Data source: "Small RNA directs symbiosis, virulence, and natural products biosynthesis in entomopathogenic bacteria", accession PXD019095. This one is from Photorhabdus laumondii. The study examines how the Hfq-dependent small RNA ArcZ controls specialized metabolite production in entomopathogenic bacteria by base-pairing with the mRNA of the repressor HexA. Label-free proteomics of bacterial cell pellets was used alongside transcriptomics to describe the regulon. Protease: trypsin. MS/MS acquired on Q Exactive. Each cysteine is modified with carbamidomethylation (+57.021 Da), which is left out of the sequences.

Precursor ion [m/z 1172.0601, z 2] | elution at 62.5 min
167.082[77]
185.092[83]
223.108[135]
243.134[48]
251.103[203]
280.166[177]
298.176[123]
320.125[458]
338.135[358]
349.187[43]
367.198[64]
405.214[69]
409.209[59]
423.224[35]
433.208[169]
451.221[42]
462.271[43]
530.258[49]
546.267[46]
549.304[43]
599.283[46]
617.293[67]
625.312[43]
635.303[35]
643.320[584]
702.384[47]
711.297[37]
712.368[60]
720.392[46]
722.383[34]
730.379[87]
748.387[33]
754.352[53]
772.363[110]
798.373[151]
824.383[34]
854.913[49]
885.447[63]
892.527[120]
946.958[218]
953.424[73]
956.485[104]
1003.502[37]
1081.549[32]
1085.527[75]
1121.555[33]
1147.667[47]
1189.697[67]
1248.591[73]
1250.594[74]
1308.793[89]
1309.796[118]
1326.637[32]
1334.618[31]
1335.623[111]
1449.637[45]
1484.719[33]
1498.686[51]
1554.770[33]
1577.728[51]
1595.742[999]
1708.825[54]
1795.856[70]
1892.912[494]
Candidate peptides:
1. SYSLPSLPYSYEALEPHFDK [high]
Modifications: none; Molecular formula: C110H155N23O34; Theoretical neutral mass: 2342.1107 Da; Explained intensity: 81%; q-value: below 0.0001; From protein: Superoxide dismutase (sodA, A0A6L9JLF5); Protein positions: 2-21; Precursor neutral mass: 2342.106 Da; Order not shown by the fragments: S1-Y2, F18-K20
Ions assigned: 167.082 internal PS-H2O | 185.092 internal PS | 223.108 a2 | 243.134 internal LE | 251.103 b2 | 280.166 internal SLP-H2O | 298.176 internal SLP | 320.125 b3-H2O | 338.135 b3 | 409.209 y3 | 423.224 a4 | 433.208 b4-H2O | 451.221 b4 | 530.258 b5-H2O | 546.267 y4 | 617.293 b6-H2O | 625.312 y5-H2O | 635.303 b6 | 643.320 y5 | 711.297 internal PYSYEA | 720.392 a7 | 730.379 b7-H2O | 748.387 b7 | 754.352 y6-H2O | 772.363 y6 | 798.373 y13²⁺ | 854.913 y14²⁺ | 885.447 y7 | 946.958 y16²⁺ | 956.485 y8 | 1003.502 y17²⁺ | 1085.527 y9 | 1248.591 y10 | 1335.623 y11 | 1498.686 y12 | 1577.728 y13-H2O | 1595.742 y13 | 1708.825 y14 | 1795.856 y15 | 1892.912 y16